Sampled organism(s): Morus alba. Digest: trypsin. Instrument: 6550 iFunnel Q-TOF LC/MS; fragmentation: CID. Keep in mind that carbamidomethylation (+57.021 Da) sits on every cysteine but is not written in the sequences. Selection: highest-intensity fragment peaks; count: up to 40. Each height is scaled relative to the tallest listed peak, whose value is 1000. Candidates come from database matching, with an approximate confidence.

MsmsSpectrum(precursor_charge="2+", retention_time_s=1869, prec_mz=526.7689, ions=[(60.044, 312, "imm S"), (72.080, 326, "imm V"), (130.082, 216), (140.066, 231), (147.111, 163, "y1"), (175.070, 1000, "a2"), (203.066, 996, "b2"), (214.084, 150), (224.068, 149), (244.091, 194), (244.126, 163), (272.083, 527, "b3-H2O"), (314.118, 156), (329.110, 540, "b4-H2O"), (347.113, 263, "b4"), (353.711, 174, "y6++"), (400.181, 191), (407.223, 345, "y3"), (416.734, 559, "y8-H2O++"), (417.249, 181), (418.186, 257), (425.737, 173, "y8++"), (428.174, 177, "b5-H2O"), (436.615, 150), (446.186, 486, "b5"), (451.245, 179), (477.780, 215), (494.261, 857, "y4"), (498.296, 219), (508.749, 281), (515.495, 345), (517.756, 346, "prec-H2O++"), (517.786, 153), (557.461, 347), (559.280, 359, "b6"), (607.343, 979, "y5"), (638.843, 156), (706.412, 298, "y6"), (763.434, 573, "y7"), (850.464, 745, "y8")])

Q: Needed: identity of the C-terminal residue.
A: The residue is lysine (K).

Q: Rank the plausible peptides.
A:
1. DSSGVLSPYK	secure, 99%

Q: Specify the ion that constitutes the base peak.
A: The peak at m/z 175.070 is the ion a2, which here means the first 2 residues (DS), charge 1+, minus CO.

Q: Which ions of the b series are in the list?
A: b2, b4, b5 and b6.

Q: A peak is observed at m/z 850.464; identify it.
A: m/z 850.464 = y8; the last 8 residues (SGVLSPYK), charge 1+.

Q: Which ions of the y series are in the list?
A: y1, y3, y4, y5, y6, y7 and y8.